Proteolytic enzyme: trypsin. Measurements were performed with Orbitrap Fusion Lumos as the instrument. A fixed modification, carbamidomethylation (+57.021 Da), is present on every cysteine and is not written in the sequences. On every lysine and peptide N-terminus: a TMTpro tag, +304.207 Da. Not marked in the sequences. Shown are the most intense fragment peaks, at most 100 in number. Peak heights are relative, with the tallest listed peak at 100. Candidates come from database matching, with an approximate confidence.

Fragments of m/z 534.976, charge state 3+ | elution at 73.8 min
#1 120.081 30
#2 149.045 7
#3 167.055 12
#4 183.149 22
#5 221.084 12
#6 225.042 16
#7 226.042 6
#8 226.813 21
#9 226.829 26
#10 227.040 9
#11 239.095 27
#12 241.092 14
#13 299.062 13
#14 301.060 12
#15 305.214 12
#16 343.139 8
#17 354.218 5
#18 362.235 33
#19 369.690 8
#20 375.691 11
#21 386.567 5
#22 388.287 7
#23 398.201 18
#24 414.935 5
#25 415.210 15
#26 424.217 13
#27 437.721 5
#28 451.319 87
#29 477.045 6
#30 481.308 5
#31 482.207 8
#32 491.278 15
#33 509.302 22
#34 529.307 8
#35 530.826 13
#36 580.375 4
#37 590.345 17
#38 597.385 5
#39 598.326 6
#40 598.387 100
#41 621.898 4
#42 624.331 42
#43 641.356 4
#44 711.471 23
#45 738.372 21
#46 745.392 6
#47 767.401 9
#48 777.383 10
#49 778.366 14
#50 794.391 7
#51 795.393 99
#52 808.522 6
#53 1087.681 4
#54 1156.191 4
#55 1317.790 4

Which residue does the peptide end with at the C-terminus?
Lysine (K).

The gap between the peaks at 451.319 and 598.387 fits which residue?
A residue mass of 147.068, that of phenylalanine (F), matches the observed gap of 147.068.

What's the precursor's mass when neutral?
With 1.00728 as the proton mass, (m/z − 1.00728) × 3 = 1601.906 Da.

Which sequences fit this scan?
GFDNGPLFK 99%

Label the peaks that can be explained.
Imm-F	120.081
cleaved tag	305.214
b1	362.235
y1	451.319
a2	481.308
b2	509.302
y2-H2O	580.375
y2	598.387
b3	624.331
y3	711.471
b4	738.372
a5	767.401
b5-H2O	777.383
b5-NH3	778.366
b5	795.393
y4	808.522

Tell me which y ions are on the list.
y1, y2, y3 and y4.